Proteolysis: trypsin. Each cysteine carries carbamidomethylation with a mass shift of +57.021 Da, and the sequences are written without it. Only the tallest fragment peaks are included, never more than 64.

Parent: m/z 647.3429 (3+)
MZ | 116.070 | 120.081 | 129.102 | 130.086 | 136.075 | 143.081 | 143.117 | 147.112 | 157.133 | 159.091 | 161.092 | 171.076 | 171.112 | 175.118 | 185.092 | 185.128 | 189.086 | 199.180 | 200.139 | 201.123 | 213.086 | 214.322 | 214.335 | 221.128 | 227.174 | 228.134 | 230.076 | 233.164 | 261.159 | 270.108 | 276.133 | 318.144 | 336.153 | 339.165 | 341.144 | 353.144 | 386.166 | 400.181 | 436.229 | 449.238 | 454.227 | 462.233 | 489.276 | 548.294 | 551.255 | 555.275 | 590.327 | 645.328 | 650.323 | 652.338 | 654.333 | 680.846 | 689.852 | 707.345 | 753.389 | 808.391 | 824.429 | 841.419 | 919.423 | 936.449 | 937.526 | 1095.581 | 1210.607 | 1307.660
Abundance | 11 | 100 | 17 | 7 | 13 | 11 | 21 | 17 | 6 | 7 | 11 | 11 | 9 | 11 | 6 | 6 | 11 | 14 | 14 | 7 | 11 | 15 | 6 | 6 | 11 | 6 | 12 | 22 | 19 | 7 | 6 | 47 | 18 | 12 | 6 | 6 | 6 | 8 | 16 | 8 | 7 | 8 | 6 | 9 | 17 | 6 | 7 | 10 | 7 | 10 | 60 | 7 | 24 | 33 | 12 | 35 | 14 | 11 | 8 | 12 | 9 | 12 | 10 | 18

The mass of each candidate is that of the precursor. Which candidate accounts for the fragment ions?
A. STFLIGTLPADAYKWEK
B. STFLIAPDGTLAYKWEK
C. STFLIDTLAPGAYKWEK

B. b and y ions matched in the spectrum: 9 for A, 14 for B and 9 for C.

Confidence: near certain, 99%
Identified fragments: {"120.081": "imm. F", "129.102": "y_1-H2O", "130.086": "y_1-NH3", "136.075": "imm. Y", "147.112": "y_1", "157.133": "IA-CO internal", "159.091": "imm. W", "161.092": "a_2", "171.076": "b_2-H2O", "185.092": "PD-CO internal", "185.128": "IA internal", "189.086": "b_2", "199.180": "LI-CO internal", "213.086": "PD internal", "227.174": "LI internal", "233.164": "FL-CO internal", "261.159": "FL internal", "270.108": "PDG internal", "318.144": "b_3-H2O", "336.153": "b_3", "341.144": "APDG internal", "449.238": "b_4", "462.233": "y_3", "548.294": "y_9++", "555.275": "PDGTLA internal", "590.327": "y_4", "645.328": "y_11-H2O++", "654.333": "y_11++", "680.846": "y_12-H2O++", "689.852": "y_12++", "753.389": "y_5", "824.429": "y_6", "1095.581": "y_9", "1210.607": "y_10", "1307.660": "y_11"}